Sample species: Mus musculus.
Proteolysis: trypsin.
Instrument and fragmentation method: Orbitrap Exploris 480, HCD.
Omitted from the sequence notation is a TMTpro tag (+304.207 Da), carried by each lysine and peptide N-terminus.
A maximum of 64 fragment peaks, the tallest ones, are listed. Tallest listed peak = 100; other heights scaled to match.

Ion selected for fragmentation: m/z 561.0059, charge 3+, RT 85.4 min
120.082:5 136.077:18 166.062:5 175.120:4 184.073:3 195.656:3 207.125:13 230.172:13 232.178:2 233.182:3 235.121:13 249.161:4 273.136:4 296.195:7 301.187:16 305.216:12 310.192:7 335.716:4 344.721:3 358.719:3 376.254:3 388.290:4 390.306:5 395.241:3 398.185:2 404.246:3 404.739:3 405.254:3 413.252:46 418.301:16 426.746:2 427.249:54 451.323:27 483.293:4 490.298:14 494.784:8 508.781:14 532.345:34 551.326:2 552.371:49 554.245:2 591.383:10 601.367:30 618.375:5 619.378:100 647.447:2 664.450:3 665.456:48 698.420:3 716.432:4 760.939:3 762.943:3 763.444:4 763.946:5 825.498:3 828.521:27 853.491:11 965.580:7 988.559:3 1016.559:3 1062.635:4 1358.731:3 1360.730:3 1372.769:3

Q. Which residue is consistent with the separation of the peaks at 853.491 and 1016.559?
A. The interval measures 163.068 and matches tyrosine (Y), residue mass 163.063.

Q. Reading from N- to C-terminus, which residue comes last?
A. Residue: lysine (K).

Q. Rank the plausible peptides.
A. INSPHYLTK (prob. 0.99)

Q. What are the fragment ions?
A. 136.08 -> imm. Y; 207.13 -> PH-CO internal; 235.12 -> PH internal; 305.22 -> intact tag; 390.31 -> a1; 398.19 -> PHY internal; 418.30 -> b1; 427.25 -> b5^2; 451.32 -> y1; 483.29 -> y5^2; 508.78 -> b6^2; 532.35 -> b2; 552.37 -> y2; 591.38 -> a3; 601.37 -> b3-H2O; 619.38 -> b3; 647.45 -> y3-H2O; 665.46 -> y3; 698.42 -> b4-H2O; 716.43 -> b4; 825.50 -> a5; 828.52 -> y4; 853.49 -> b5; 965.58 -> y5; 988.56 -> a6; 1016.56 -> b6; 1062.64 -> y6